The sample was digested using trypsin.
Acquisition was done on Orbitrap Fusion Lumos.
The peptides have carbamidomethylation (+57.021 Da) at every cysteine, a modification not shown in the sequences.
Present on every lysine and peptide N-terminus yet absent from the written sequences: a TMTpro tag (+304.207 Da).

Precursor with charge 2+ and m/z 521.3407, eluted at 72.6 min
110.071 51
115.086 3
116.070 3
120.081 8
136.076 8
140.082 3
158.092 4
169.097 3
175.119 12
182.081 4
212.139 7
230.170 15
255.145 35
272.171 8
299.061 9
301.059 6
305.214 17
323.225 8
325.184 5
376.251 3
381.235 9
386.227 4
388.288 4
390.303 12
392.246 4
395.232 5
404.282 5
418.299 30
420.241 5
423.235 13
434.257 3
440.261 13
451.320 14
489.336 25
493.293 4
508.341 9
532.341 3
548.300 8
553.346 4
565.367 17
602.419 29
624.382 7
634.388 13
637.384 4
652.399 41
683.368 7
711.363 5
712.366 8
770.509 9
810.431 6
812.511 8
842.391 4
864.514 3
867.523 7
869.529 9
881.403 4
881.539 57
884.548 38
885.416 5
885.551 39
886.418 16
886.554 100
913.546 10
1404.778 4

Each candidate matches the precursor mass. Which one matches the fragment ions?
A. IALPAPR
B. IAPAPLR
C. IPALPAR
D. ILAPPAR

(A)

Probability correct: 99%
Labelled peaks: [(175.119, "y(1)"), (272.171, "y(2)"), (440.261, "y(4)"), (553.346, "y(5)"), (624.382, "y(6)"), (418.299, "b(1)"), (489.336, "b(2)"), (602.419, "b(3)"), (770.509, "b(5)"), (158.092, "y(1)-NH3"), (255.145, "y(2)-NH3"), (423.235, "y(4)-NH3"), (390.303, "a(1)"), (305.214, "tag ion")]